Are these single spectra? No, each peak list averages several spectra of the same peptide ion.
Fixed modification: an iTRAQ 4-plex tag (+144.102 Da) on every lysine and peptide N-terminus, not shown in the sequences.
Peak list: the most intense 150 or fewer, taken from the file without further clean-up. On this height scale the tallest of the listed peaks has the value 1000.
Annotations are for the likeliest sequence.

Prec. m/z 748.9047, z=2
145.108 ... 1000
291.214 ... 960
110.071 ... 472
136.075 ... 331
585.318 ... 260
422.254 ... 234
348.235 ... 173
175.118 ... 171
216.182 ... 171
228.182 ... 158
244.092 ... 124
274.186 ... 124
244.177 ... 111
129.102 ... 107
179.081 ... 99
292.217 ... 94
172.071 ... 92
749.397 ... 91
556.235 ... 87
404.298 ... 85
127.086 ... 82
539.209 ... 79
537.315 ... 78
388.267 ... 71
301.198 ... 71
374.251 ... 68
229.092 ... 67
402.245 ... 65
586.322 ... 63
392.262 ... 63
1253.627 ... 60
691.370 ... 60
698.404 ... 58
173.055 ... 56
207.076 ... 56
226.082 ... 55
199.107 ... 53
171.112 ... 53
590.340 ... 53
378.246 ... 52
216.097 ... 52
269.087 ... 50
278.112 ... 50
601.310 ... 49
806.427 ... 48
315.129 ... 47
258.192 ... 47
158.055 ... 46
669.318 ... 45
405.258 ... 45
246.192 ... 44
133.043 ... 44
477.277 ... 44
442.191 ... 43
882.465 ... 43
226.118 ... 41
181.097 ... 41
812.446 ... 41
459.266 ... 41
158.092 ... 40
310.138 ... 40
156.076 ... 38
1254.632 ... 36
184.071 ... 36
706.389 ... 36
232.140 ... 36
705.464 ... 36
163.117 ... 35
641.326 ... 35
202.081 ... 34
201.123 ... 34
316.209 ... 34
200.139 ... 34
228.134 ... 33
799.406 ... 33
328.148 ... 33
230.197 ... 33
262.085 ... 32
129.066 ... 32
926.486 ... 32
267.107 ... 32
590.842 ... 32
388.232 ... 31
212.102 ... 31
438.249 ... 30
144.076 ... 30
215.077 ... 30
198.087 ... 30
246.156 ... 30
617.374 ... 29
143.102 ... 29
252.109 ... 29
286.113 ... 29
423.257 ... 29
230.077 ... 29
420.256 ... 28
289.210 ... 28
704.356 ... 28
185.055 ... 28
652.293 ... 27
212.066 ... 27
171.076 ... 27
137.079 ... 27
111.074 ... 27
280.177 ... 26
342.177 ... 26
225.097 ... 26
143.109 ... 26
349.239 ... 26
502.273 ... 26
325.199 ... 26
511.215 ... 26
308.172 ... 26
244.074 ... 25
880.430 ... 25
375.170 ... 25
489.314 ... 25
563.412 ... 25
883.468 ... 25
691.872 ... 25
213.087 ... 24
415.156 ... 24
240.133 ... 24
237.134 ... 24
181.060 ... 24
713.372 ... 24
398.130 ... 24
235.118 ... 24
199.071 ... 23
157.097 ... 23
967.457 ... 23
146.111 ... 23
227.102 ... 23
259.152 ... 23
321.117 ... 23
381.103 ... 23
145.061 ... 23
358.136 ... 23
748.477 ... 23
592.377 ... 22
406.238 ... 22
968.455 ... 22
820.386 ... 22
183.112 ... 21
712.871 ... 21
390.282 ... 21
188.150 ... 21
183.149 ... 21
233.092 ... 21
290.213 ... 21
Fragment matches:
291.214 y1 +K
422.254 y2 +M
585.318 y3 +Y
698.404 y4 +I
812.446 y5 +N
926.486 y6 +N
1253.627 y9 +PTE
244.177 b1 +V
799.406 b6
274.186 y1-NH3
216.182 a1
310.138 internal PTE-H2O
328.148 internal PTE
342.177 internal NNI
358.136 internal ENN
442.191 internal PTEN
556.235 internal PTENN
669.318 internal PTENNI
136.075 imm Y
145.108 intact tag
137.079 imm Y isotope
146.111 intact tag isotope
292.217 y1 isotope
423.257 y2 isotope
586.322 y3 isotope
1254.632 y9 isotope
Candidate sequences:
  VPTENNIYMK, probability 99%
Modified residues: only the fixed ones; Monoisotopic mass: 1495.7948 Da; Matched intensity: 42%; Order not shown by the fragments: P2-E4

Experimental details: This one is from Plasmodium falciparum. Fragmentation = HCD.